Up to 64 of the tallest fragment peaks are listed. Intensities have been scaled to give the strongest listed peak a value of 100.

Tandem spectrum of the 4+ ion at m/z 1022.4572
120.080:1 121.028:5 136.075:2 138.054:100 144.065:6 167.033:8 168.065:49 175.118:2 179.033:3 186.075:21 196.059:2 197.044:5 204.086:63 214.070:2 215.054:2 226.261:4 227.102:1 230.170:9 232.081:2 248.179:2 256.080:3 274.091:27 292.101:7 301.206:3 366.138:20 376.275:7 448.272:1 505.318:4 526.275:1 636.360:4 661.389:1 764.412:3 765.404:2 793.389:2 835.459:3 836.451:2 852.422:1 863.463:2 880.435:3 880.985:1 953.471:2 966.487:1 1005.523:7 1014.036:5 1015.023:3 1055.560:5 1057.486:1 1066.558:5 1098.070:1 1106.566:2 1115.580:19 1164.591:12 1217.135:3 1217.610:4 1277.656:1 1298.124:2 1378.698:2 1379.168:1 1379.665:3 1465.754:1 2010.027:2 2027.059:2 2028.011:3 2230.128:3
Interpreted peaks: 376.275 is y1; 505.318 is y2; 636.360 is y3; 764.412 is y4; 835.459 is y5; 966.487 is y6; 1164.591 is y8; 1277.656 is y9; 1465.754 is y11; 301.206 is b1; 448.272 is b2; 138.054 is oxonium HexNAc fragment; 144.065 is oxonium HexNAc fragment; 168.065 is oxonium HexNAc-2H2O; 186.075 is oxonium HexNAc-H2O; 204.086 is oxonium HexNAc; 274.091 is oxonium NeuAc-H2O; 292.101 is oxonium NeuAc; 366.138 is oxonium HexHexNAc; 1014.036 is Y0(2+); 1115.580 is Y1(2+); 1217.135 is Y2(2+); 1298.124 is Y3(2+); 1379.168 is Y4(2+); 2027.059 is Y0; 2230.128 is Y1; 120.080 is F immonium; 230.170 is whole tag; 1379.665 is Y4(2+) iso1
Leading candidate: [+229.1629]-AFNSTLPTMAQMEK[+229.1629] plus an N-glycan near 2060 Da; its composition is open
Assignment confidence: 90%
Measured neutral mass: 4085.800 Da

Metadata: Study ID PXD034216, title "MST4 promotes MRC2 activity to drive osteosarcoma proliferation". Sample origin: Homo sapiens. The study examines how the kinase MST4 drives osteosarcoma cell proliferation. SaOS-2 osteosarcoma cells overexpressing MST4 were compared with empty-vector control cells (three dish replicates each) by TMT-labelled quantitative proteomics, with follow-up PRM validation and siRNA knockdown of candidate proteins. Sample details: strain: SaOS-2; material: osteosarcoma cells; tmt mix: MST4 overexpression and empty vector control, three replicates each. Enzyme used for proteolysis: trypsin. Run on Orbitrap Fusion, fragmented with HCD.